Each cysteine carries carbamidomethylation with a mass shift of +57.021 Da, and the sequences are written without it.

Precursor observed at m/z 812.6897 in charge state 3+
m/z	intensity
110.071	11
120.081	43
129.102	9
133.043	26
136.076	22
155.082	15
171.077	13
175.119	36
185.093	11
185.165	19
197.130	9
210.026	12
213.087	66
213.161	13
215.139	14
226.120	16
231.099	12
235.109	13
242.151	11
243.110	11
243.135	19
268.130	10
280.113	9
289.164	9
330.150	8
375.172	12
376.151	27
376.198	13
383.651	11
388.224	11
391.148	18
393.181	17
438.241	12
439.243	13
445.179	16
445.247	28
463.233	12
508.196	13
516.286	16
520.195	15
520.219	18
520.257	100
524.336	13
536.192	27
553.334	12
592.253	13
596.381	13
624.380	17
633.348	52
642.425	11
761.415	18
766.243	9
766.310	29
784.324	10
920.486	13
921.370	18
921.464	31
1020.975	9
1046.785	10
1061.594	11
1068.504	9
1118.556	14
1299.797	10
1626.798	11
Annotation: 175.12 (y1); 289.16 (y2); 376.20 (y3); 463.23 (y4); 520.26 (y5); 633.35 (y6); 120.08 (immonium F); 133.04 (immonium C(cam)); 136.08 (immonium Y)
Call: (+43.01)-EGYCFTEVLQNMCQIGSSNR, probability 0.90
Modifications: carbamylation on the N-terminus
Elemental formula: C99H154N30O36S3
Mass error: +6.9 ppm
Bonds covered: 6 of 19
Source protein: Fibrillin-1 (FBN1, P35555)
Residues: 2336-2355
Neutral mass: 2435.047 Da
Stretches of unproven order: E1-Q14

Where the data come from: Derived from Homo sapiens. The sample: clinical group: histologically normal; time: adult; material: urinary bladder; extract: SDS-PAGE gel protein fractionation; method: gel fractionation, LTQ Orbitrap Elite; fraction: 01. Proteins were cut into peptides with trypsin. The experiment used HCD for fragmentation.